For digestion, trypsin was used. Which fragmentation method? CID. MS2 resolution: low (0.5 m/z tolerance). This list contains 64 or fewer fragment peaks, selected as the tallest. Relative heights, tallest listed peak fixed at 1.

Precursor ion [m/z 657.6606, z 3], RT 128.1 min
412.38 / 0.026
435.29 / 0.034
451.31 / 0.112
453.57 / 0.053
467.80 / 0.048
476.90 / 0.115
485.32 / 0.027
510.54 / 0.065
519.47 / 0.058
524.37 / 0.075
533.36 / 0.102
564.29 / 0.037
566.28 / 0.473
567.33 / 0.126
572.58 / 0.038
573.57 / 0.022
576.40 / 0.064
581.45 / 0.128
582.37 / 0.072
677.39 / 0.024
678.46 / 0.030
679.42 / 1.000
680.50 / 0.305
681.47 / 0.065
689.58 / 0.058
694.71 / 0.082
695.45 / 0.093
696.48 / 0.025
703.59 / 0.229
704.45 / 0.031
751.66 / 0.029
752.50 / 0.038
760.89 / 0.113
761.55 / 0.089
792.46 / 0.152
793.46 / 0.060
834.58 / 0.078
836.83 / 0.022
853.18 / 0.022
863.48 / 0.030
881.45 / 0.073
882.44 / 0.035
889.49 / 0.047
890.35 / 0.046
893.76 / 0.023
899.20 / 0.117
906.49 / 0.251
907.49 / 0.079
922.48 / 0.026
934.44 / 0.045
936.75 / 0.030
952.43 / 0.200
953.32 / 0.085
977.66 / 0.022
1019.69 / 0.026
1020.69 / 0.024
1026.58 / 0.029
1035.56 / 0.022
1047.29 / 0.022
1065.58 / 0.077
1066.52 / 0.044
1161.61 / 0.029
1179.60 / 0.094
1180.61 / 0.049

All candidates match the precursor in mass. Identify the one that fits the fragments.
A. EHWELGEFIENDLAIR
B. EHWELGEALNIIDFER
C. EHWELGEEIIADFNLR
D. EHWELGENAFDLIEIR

Best fit: B

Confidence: very strong, 99%
Peak identities:
679.42,y5
566.28,y4
680.50,y5 M+1
906.49,y7
703.59,b12^2
952.43,b8
792.46,y6
581.45,b10-H2O^2
567.33,y4 M+1
899.20,b15^2
476.90,b8^2
760.89,b13^2
451.31,y3
533.36,b9^2
1179.60,b10
695.45,b5 or y12^2
953.32,b8 M+1
907.49,y7 M+1
834.58,b14^2
1065.58,b9
881.45,b7
510.54,y8^2
793.46,y6 M+1
1180.61,b10 M+1
889.49,y7-NH3
934.44,b8-H2O
1066.52,b9 M+1
752.50,b6
564.29,b4-H2O
882.44,b7 M+1
435.29,b3-H2O
863.48,b7-H2O
1161.61,b10-H2O
1019.69,y8
677.39,b5-H2O
853.18,y14^2